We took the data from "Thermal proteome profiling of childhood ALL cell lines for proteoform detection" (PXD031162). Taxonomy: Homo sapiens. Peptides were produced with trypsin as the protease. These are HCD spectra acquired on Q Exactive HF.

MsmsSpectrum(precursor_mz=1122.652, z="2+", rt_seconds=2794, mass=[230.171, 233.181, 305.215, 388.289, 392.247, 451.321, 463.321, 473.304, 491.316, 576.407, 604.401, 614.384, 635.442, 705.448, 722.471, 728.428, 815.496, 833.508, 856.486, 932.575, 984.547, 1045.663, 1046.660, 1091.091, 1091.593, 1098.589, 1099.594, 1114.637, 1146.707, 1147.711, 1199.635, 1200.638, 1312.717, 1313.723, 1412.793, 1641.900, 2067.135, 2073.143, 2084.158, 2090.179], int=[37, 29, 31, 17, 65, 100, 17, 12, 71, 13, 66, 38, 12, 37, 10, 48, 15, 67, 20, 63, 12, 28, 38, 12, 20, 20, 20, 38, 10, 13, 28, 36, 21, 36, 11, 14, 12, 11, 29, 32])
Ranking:
* (+304.21)-SVLTQVLTNQQNYK(+304.21) [almost certain]
Cleavages seen: 13 of 13 | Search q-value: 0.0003 | Protein's organism: Homo sapiens | Residues whose order the peaks leave open: none
Peak annotations:
cleaved tag: 305.215
b1: 392.247
y1: 451.321
a2: 463.321
b2-H2O: 473.304
b2: 491.316
a3: 576.407
b3: 604.401
y2: 614.384
b4: 705.448
y3: 728.428
b5-H2O: 815.496
b5: 833.508
y4: 856.486
b6: 932.575
y5: 984.547
b7: 1045.663
y6: 1098.589
y6 13C: 1099.594
b8: 1146.707
b8 13C: 1147.711
y7: 1199.635
y7 13C: 1200.638
y8: 1312.717